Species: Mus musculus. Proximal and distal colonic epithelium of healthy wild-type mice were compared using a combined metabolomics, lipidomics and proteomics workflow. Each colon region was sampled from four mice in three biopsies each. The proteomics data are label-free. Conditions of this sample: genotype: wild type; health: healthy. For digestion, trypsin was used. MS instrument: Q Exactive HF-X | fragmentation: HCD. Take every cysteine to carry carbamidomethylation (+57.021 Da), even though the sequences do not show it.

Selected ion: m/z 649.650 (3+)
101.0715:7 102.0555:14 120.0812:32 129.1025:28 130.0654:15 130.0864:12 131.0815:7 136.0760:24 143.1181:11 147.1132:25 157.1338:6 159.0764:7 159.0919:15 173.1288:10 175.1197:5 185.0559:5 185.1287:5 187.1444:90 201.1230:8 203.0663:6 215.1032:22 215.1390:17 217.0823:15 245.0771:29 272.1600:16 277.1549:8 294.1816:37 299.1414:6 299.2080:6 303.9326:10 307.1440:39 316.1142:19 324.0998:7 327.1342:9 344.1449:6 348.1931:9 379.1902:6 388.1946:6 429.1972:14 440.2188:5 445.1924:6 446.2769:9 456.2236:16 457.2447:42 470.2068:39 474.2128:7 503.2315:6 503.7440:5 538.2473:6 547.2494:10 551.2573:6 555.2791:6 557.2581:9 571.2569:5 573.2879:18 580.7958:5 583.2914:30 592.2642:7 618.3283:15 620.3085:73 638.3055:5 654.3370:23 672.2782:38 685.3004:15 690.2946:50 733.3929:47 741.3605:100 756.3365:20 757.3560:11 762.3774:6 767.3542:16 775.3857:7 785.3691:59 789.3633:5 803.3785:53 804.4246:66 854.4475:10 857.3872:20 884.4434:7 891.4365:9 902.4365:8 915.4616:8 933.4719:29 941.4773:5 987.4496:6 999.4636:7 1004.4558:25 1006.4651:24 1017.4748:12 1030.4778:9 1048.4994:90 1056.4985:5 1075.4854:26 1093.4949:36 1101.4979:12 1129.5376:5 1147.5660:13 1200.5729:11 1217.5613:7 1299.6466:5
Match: KGIFGDWSDSISALYCK
Assignment confidence: confident
Chemical formula: C88H131N21O27S | Intensity explained: 29% | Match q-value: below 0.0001 | Protein match: Syncollin (Sycn, Q8VCK7) | Residues: 116-132 | Organism: Mus musculus | Residues whose order the peaks leave open: K1-I3, G5-D6, W7-S8, S12-A13
Peak assignments:
m/z 147.1132: y(1)
m/z 307.1440: y(2)
m/z 470.2068: y(3)
m/z 583.2914: y(4)
m/z 741.3605: y(6)
m/z 854.4475: y(7)
m/z 941.4773: y(8)
m/z 1056.4985: y(9)
m/z 299.2080: b(3)
m/z 446.2769: b(4)
m/z 618.3283: b(6)
m/z 891.4365: b(8)
m/z 1006.4651: b(9)
m/z 1093.4949: b(10)
m/z 547.2494: b(10)^2+
m/z 129.1025: y(1)-18
m/z 130.0864: y(1)-17
m/z 1075.4854: b(10)-18
m/z 538.2473: b(10)-18^2+
m/z 638.3055: b(12)-18^2+
m/z 272.1600: int(ISA)
m/z 348.1931: int(ALY)
m/z 120.0812: imm(F)
m/z 136.0760: imm(Y)
m/z 159.0919: imm(W)